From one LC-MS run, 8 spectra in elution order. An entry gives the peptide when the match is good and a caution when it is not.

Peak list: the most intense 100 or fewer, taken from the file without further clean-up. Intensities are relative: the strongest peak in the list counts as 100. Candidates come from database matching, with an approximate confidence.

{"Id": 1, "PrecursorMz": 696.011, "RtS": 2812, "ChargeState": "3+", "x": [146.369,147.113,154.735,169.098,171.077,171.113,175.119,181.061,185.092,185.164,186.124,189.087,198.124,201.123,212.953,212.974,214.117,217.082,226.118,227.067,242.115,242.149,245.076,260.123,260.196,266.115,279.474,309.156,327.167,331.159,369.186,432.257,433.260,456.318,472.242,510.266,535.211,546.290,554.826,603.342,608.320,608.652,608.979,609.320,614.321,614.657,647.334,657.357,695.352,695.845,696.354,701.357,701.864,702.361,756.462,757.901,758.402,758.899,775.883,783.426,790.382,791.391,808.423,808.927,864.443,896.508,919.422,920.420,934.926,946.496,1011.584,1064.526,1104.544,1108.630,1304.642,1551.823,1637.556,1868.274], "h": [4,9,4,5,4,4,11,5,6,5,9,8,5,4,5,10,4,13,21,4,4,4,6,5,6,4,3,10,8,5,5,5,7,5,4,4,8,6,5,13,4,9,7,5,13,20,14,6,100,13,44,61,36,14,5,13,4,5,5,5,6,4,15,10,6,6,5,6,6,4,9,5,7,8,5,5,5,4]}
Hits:
  EDPQTLPSLGKENQEIMR with an M+1 precursor - 75%
  EDPQ(+0.98)TLPSLGKENQEIMR - 20%
A deamidated peptide is hard to tell from a heavier isotope of the unmodified one.
Annotated peaks (top candidate):
175.119 y1
217.082 a2
227.067 b2-H2O
245.076 b2
309.156 int. PQT-H2O
327.167 int. PQT
614.321 y16+++
614.657 y16+++ 13C
701.357 y12++
701.864 y12++ 13C
702.361 y12++ 13C2
757.901 y13++
758.402 y13++ 13C
758.899 y13++ 13C2
790.382 y6
791.391 y6 13C
808.423 y14++
808.927 y14++ 13C
919.422 y7
920.420 y7 13C
1104.544 y9
1304.642 y11

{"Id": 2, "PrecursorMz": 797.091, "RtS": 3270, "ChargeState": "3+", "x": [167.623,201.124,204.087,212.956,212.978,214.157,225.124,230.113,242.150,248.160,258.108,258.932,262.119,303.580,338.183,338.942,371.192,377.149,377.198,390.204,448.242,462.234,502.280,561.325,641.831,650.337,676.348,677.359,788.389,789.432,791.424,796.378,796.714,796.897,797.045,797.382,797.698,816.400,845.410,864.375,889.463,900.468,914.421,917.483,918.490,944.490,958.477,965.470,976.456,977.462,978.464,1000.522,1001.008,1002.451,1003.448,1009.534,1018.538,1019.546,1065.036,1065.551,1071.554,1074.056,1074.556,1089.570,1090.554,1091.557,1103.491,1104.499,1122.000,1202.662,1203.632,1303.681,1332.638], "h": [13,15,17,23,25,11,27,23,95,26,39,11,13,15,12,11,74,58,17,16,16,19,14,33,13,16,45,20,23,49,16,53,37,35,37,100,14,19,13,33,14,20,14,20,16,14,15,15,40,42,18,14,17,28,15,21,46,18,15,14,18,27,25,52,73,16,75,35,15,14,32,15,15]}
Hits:
  IQELQSEKETLATQLDLAETK with an M+1 precursor - 99%
Formula: C102H174N26O39; Residues the ladder does not order: I1-Q2, L4-T10, T20-K21
Annotated peaks:
214.157 a2
225.124 b2-NH3
230.113 int. TQ
242.150 b2
248.160 y2
258.108 int. QE
371.192 b3
377.198 y3
448.242 y4
561.325 y5
641.831 b11-NH3++
650.337 b11++
676.348 y6
789.432 y7
900.468 y8-NH3
917.483 y8
918.490 y8 13C
944.490 y17-NH3++
1000.522 y9-H2O
1001.008 y18-NH3++
1009.534 y18++
1018.538 y9
1019.546 y9 13C
1065.036 y19-H2O++
1071.554 y10-H2O
1074.056 y19++
1074.556 y19++ 13C
1089.570 y10
1202.662 y11

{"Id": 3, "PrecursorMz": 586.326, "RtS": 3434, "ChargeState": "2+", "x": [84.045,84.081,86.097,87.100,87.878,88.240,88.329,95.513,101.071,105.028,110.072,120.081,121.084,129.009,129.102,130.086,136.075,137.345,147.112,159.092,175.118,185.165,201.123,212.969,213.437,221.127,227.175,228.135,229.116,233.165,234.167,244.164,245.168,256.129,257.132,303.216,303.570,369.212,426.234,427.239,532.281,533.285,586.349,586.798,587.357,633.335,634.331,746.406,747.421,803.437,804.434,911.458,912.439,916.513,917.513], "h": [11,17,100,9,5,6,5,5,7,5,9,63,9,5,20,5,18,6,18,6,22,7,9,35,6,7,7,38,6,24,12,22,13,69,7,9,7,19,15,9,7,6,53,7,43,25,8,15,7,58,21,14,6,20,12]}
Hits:
  (+27.99)-AGVIGLTQSAAR - 85%
Formula: C49H86N16O17; Residues the ladder does not order: A1-V3, Q8-A11
Annotated peaks:
84.045 immonium Q-NH3
86.097 immonium L/I
87.100 immonium L/I 13C
101.071 immonium Q
175.118 y1
228.135 a3
256.129 b3
257.132 b3 13C
369.212 b4
426.234 b5
427.239 b5 13C
532.281 y5
633.335 y6
746.406 y7
803.437 y8
804.434 y8 13C
916.513 y9
917.513 y9 13C

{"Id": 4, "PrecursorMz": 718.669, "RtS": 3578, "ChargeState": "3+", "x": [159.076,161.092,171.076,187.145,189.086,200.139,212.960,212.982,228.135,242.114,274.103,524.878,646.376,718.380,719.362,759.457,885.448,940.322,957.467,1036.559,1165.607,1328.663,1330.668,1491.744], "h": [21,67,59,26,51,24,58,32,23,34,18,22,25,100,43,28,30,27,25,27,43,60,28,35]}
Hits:
  TSADASEYYENYIEELKK with an M+1 precursor - 90%
Formula: C95H141N21O36; Residues the ladder does not order: T1-S2, A3-E7, N11-Y12, E14-K18
Annotated peaks:
159.076 int. SA
161.092 a2
171.076 b2-H2O
189.086 b2
242.114 b3-H2O
274.103 int. SAD
646.376 y5
759.457 y6
1036.559 y8
1165.607 y9
1328.663 y10
1491.744 y11

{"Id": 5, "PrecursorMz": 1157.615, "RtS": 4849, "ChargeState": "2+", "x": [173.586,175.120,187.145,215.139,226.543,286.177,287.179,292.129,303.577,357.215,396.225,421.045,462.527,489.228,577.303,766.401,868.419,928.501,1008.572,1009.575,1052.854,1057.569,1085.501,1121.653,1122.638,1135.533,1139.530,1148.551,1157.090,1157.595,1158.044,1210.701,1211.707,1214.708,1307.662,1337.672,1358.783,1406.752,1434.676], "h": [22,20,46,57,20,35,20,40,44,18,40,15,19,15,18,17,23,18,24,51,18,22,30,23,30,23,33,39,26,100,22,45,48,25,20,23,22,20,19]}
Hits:
  TLAAGYQYSFPELGAALKEVIA with an M+2 precursor - 90%
Formula: C108H166N24O32; Residues the ladder does not order: T1-L2, G5-Y6, Q7-Y8, S9-F10, P11-A22
Annotated peaks:
187.145 a2
215.139 b2
286.177 b3
292.129 int. AGY
357.215 b4
396.225 b5-H2O
577.303 b6
868.419 b8
1085.501 b10-NH3
1210.701 y12
1211.707 y12 13C

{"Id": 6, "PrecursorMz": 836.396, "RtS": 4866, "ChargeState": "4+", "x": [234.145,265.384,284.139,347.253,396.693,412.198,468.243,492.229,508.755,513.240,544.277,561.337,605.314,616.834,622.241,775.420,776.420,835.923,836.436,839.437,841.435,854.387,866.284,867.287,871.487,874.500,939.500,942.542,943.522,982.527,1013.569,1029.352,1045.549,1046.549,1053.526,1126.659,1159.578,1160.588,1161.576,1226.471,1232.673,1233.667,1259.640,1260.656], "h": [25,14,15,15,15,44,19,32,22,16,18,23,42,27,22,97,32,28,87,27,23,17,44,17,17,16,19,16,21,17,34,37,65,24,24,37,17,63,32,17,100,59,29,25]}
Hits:
  M(+15.99)NEDTGSDYITPWQLSQVVDGGGVGIIEESK with an M+2 precursor - 90%
Formula: C143H222N36O54S; Residues the ladder does not order: M1-D8, I10-V18, G25-I26, S30-K31
Annotated peaks:
234.145 y2
284.139 int. PW
412.198 int. PWQ
492.229 y4
605.314 y5
775.420 y7
776.420 y7 13C
866.284 b8
867.287 b8 13C
874.500 y8
1029.352 b9
1045.549 y11
1046.549 y11 13C
1160.588 y12
1226.471 b11-NH3
1259.640 y13

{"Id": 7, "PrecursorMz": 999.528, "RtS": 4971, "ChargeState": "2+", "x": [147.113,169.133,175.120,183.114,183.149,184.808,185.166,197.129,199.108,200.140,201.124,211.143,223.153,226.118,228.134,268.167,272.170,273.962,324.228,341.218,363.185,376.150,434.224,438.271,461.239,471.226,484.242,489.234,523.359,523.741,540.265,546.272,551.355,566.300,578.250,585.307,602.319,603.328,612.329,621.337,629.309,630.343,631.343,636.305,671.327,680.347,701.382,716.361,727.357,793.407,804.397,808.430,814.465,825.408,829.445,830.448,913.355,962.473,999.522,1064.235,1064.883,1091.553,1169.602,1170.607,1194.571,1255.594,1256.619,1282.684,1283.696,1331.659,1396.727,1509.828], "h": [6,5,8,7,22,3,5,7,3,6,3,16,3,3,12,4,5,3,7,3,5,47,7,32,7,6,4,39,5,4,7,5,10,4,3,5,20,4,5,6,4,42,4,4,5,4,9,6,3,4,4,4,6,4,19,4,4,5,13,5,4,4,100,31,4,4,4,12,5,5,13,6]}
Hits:
  (+27.99)-SYPILNIPEELAPVATDK - 90%
Formula: C91H144N20O30; Residues the ladder does not order: S1-P3, P8-E10, P13-V14, T16-D17
Annotated peaks:
147.113 y1
169.133 int. PV-CO
183.149 int. PI-CO
197.129 int. PV
200.140 int. LN-CO
211.143 int. PI
228.134 int. LN
268.167 int. APV
324.228 int. PIL
341.218 int. ILN
363.185 y3
376.150 b3
434.224 y4
438.271 int. PILN
461.239 a4
471.226 b4-H2O
484.242 int. PVATD
489.234 b4
540.265 int. PEELA
551.355 int. PILNI
585.307 y11++
602.319 b5
612.329 y6-H2O
630.343 y6
631.343 y6 13C
701.382 y7
716.361 b6
814.465 y8
829.445 b7
830.448 b7 13C
999.522 p++
1169.602 y11
1170.607 y11 13C
1282.684 y12
1283.696 y12 13C
1396.727 y13
1509.828 y14

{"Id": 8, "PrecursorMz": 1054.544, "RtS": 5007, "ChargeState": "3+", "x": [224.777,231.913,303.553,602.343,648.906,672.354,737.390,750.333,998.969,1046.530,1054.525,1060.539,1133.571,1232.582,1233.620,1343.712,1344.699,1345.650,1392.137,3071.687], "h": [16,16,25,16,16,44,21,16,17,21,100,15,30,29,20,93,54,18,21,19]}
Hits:
  TSLLDNM(+15.99)IGVGDMVLLEPLSEDTVIDNLK with an M+1 precursor - 60%
Annotated peaks:
602.343 y5
672.354 y12++
1046.530 y9
1060.539 b10
1133.571 y10
1232.582 b12
1343.712 y12

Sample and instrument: The sample was taken from Bos taurus. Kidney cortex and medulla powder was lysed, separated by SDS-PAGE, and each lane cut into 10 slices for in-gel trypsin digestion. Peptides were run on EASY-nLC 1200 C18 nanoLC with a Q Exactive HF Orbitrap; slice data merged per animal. The enzyme used for digestion was trypsin. MS/MS acquired on Q Exactive HF.